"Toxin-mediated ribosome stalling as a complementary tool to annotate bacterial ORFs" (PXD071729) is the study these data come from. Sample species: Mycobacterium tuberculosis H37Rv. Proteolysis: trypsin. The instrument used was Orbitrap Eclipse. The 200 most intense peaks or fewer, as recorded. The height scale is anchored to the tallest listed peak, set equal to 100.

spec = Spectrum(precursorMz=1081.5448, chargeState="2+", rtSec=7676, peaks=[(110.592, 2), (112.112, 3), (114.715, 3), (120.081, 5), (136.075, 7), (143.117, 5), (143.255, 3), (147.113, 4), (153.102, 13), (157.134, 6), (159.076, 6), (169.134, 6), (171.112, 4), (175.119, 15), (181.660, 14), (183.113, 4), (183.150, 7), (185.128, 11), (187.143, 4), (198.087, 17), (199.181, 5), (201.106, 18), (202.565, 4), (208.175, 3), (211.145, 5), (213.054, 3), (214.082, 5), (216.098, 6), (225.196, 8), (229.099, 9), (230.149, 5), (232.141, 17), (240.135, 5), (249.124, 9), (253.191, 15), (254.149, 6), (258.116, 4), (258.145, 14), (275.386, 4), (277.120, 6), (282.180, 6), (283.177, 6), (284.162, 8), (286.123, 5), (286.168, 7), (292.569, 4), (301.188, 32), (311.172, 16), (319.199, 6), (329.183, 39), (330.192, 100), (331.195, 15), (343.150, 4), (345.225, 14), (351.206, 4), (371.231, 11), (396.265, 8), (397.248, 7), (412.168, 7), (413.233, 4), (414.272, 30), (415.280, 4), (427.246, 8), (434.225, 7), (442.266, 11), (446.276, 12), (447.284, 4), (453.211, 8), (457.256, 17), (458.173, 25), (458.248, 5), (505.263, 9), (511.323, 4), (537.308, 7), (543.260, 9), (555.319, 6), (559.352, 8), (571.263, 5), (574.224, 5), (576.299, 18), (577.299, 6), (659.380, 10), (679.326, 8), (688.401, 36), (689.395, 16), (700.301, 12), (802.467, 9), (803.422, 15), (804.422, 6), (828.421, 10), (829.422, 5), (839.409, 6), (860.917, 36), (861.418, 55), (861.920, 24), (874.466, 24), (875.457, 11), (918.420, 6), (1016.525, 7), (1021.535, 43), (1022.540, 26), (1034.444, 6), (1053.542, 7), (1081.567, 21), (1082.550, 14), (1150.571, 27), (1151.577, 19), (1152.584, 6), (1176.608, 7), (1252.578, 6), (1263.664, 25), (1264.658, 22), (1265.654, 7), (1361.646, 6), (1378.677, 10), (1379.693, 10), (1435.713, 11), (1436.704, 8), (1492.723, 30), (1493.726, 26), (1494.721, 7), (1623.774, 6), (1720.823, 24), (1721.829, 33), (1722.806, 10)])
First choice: IASGLPMGGDLEFADELTLGR, secure, 99%
Mods: none
Chemical formula: C94H152N24O32S
Precursor mass error: +1.2 ppm
Explained intensity: 55%
Backbone bonds with an ion: 18 of 20
Taxon: Mycobacterium tuberculosis
Peak identities:
mz,ion
175.119,y1
232.141,y2
345.225,y3
446.276,y4
559.352,y5
688.401,y6
803.422,y7
874.466,y8
1021.535,y9
1150.571,y10
1263.664,y11
1378.677,y12
1435.713,y13
1492.723,y14
1623.774,y15
1720.823,y16
860.917,y16²⁺
185.128,b2
329.183,b4
442.266,b5
1361.646,y12-NH3
254.149,b3-H2O
311.172,b4-H2O
157.134,a2
301.188,a4
414.272,a5
198.087,int ASG-H2O
216.098,int ASG
240.135,int SGL-H2O
258.145,int SGL
286.123,int PMG
458.173,int PMGGD
120.081,imm(F)
415.280,a5 iso1
804.422,y7 iso1
861.418,y16²⁺ iso1
861.920,y16²⁺ iso2
1022.540,y9 iso1
1151.577,y10 iso1
1152.584,y10 iso2
1264.658,y11 iso1
1265.654,y11 iso2
1436.704,y13 iso1
1493.726,y14 iso1
1494.721,y14 iso2
1721.829,y16 iso1
Probable co-eluting peptide: TPTIAAVAGYALGGGC[Carbamidomethyl]ELAM[Oxidation]M[Oxidation]C[Carbamidomethyl]DVLIAADTAK [z=3] - y1 147.113, y3 319.199, y4 434.225, y5 505.263, b6 555.319, y6 576.299, y8 802.467